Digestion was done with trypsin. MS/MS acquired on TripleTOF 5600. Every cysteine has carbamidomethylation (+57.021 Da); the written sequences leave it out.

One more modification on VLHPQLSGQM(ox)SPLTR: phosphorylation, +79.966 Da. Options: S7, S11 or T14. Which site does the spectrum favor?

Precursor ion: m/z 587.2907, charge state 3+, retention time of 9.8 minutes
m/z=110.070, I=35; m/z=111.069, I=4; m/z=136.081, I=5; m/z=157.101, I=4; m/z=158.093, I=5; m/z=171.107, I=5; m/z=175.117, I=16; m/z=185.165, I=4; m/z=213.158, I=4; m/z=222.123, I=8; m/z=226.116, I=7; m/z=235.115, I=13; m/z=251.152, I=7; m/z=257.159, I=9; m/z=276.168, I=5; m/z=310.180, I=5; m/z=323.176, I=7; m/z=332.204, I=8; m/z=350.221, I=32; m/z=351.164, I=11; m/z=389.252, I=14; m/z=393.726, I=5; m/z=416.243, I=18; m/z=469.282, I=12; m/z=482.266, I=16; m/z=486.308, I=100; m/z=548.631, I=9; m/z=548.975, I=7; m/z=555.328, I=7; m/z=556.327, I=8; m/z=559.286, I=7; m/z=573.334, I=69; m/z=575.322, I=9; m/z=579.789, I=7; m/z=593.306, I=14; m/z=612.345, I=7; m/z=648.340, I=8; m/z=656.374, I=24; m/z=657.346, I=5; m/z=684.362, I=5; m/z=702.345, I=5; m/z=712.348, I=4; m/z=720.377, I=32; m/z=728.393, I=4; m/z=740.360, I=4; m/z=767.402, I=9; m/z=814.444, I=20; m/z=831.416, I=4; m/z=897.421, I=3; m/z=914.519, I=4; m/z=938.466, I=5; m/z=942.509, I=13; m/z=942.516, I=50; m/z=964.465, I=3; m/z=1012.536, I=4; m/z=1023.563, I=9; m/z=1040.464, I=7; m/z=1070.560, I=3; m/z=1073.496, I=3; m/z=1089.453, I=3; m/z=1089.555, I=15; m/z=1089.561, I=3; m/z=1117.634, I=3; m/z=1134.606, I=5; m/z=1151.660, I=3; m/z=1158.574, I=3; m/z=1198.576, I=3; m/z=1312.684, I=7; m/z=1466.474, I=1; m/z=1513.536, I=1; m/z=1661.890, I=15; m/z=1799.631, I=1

y5+ at 573.334 and y6+ at 720.377 will fit S7 but will not fit S11. S7 accounts for y4+ at 486.308, y5+ at 573.334 and y6+ at 720.377, which T14 cannot do. It is on S7, making the peptide VLHPQLS(ph)GQM(ox)SPLTR.

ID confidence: 99%
Annotation:
immonium H 110.07
y1-NH3+ 158.09
y1+ 175.12
a2+ 185.17
b2+ 213.16
internal-LH 251.15
y2+ 276.17
b3-H2O+ 332.20
b3+ 350.22
y3+ 389.25
y4-NH3+ 469.28
y4+ 486.31
y5-H2O+ 555.33
y5+ 573.33
b5+ 575.32
y6-CH4SO+ 656.37
y6+ 720.38
b8-H3PO4+ 814.44
y7-NH3+ 831.42
b9-H3PO4+ 942.52
b10-H3PO4+ 1089.56
y12-H3PO4+ 1312.68